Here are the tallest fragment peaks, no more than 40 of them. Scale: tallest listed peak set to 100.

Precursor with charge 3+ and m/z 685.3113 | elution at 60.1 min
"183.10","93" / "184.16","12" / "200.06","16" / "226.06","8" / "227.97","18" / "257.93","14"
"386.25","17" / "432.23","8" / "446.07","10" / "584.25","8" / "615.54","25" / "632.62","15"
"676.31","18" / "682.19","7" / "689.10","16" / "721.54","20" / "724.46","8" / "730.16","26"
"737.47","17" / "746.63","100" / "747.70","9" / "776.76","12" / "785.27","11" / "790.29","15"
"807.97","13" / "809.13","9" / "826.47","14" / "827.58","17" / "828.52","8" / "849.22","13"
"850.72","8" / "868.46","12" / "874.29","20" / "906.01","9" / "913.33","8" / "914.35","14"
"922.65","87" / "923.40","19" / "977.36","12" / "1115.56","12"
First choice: PIPC(cam)QPTHFWNDENGNK
Assignment confidence: 99%
Modifications: carbamidomethylation on C4
Molecular formula: C90H128N26O28S
Precursor error: +0.4 ppm
Intensity explained: 39%
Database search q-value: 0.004
Source protein: Acetoacetyl-CoA synthetase (AACS, Q86V21)
Protein positions: 490-506
Protein's organism: Homo sapiens
Measured neutral mass: 2052.912 Da
Residues the ladder does not order: P1-I2, C4-Q5, P6-W10, D12-E13, N14-K17
Peak assignments:
| m/z | ion |
|---|---|
| 183.10 | a2 |
| 922.65 | y15 2+ |
| 730.16 | y12 2+ |
| 615.54 | y15 3+ |
| 874.29 | y14 2+ |
| 676.31 | y6 |
| 632.62 | b10 2+ |
| 790.29 | y7 |
| 432.23 | y4 |

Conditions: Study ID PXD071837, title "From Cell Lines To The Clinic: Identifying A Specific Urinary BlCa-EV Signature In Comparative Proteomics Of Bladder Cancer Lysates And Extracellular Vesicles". The analysed material came from Homo sapiens. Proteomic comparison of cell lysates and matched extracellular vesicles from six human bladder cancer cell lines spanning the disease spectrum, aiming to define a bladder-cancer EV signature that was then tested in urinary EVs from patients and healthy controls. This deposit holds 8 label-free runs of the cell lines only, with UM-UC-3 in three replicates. Digestion enzyme: trypsin. MS instrument: Orbitrap Eclipse | fragmentation: HCD. Fragment masses are of low resolution, good to about 0.5 m/z.